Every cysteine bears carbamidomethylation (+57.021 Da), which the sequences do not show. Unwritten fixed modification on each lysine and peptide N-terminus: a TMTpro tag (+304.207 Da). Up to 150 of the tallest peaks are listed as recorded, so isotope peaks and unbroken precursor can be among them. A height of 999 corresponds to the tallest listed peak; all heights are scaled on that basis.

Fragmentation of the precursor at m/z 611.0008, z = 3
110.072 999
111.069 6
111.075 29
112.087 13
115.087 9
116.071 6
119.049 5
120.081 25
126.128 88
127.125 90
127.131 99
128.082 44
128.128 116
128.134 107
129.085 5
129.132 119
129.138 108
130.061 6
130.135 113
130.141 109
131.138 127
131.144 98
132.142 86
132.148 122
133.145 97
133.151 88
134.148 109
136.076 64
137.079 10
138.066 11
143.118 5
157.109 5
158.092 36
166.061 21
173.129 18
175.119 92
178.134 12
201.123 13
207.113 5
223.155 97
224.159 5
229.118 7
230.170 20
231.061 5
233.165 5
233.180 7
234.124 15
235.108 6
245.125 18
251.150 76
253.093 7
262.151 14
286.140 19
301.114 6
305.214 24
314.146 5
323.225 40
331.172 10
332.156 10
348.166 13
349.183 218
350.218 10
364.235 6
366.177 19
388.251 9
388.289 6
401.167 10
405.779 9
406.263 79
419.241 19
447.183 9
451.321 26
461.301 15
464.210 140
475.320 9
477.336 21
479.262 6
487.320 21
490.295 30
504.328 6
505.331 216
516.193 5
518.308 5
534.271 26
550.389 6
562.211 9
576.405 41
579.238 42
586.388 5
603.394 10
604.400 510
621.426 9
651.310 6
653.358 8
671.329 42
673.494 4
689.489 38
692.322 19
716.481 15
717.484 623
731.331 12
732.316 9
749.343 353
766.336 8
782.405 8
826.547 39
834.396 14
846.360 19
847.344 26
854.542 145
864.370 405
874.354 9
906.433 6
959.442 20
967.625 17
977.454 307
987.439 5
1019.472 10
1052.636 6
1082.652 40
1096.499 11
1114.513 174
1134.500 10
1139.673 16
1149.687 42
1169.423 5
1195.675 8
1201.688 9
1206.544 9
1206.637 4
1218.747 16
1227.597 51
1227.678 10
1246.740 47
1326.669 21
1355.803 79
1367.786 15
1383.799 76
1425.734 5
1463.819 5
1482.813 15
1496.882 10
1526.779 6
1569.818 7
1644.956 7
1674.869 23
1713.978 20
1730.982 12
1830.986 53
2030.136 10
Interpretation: TVVLHIDGLDDSSR - confident
Monoisotopic mass: 1829.9808 Da | Backbone bonds with an ion: 13 of 13 | Protein's organism: Python bivittatus
Fragment annotation: y1+ 175.119, y2+ 262.151, y3+ 349.183, y4+ 464.210, y5+ 579.238, y6+ 692.322, y7+ 749.343, y8+ 864.370, y9+ 977.454, y10+ 1114.513, y11+ 1227.597, y12+ 1326.669, y13+ 1425.734, b1+ 406.263, b2+ 505.331, b3+ 604.400, b4+ 717.484, b5+ 854.542, b6+ 967.625, b7+ 1082.652, b8+ 1139.673, b10+ 1367.786, b11+ 1482.813, y1-H2O+ 157.109, y1-NH3+ 158.092, y2-NH3+ 245.125, y3-H2O+ 331.172, y3-NH3+ 332.156, y4-NH3+ 447.183, y5-NH3+ 562.211, y7-H2O+ 731.331, y7-NH3+ 732.316, y8-H2O+ 846.360, y8-NH3+ 847.344, y9-H2O+ 959.442, y10-H2O+ 1096.499, b2-H2O+ 487.320, b3-H2O+ 586.388, a2+ 477.336, a3+ 576.405, a4+ 689.489, a5+ 826.547, parent+ 1830.986, int ID-CO 201.123, int LH-CO 223.155, int ID 229.118, int DD 231.061, int LH 251.150, int IDG 286.140, int VLH 350.218, int LHI 364.235, int HID 366.177, int DGLD 401.167, int LHID 479.262, imm H 110.072, imm R-NH3 112.087, cleaved tag 305.214, reporter ion 126.128, reporter ion 127.125, reporter ion 127.131, reporter ion 128.128, reporter ion 128.134, reporter ion 129.132, reporter ion 129.138, reporter ion 130.135, reporter ion 130.141, reporter ion 131.138, reporter ion 131.144, reporter ion 132.142, reporter ion 132.148, reporter ion 133.145, reporter ion 133.151, reporter ion 134.148, imm H 13C 111.075, int LH-CO 13C 224.159

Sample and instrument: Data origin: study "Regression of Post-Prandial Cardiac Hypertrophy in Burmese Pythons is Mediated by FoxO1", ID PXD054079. The sample material stems from Python bivittatus. Sample details: material: heart ventricle tissue; mixed: pooled feeding timepoints (TMT multiplex). Enzyme: trypsin. Instrument: Q Exactive HF-X. Where isotope peaks gave a fragment's charge, it was converted to its singly charged m/z.